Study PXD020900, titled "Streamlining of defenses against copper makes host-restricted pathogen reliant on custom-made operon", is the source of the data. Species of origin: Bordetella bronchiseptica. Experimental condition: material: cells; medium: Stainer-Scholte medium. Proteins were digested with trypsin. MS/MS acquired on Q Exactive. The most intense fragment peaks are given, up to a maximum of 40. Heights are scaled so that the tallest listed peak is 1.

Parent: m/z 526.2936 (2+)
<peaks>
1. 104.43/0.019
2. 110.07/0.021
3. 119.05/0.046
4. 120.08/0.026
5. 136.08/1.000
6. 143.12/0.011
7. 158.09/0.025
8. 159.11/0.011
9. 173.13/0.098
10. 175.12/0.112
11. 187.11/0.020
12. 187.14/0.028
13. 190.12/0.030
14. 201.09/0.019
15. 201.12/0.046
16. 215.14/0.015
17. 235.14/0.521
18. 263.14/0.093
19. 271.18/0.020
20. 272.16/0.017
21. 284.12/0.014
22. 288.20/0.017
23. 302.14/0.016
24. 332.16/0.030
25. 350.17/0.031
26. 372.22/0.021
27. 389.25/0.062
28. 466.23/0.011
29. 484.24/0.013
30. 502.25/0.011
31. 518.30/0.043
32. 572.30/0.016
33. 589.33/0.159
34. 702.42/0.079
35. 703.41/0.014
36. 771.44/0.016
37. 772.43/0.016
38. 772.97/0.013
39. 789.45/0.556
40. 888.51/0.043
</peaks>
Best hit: YVSLAETIR (high, 99%)
Mods: none | Error: +1.6 ppm | Matched intensity: 94% | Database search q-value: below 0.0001 | Protein: ATP synthase subunit beta (atpD, Q7WEM9) | Location: 423-431 | Neutral mass: 1050.573 Da | Stretches of unproven order: none
Labelled peaks: 136.08 [imm(Y)] | 158.09 [y1-NH3] | 159.11 [internal VS-CO] | 173.13 [internal SL-CO] | 175.12 [y1] | 187.11 [internal VS] | 187.14 [internal TI-CO] | 201.09 [internal AE] | 201.12 [internal SL] | 215.14 [internal TI] | 235.14 [a2] | 263.14 [b2] | 271.18 [y2-NH3] | 272.16 [internal SLA] | 284.12 [internal AET-H2O] | 288.20 [y2] | 302.14 [internal AET] | 332.16 [b3-H2O] | 350.17 [b3] | 372.22 [y3-NH3] | 389.25 [y3] | 518.30 [y4] | 572.30 [y5-NH3] | 589.33 [y5] | 702.42 [y6] | 771.44 [y7-H2O] | 772.43 [y7-NH3] | 789.45 [y7] | 888.51 [y8]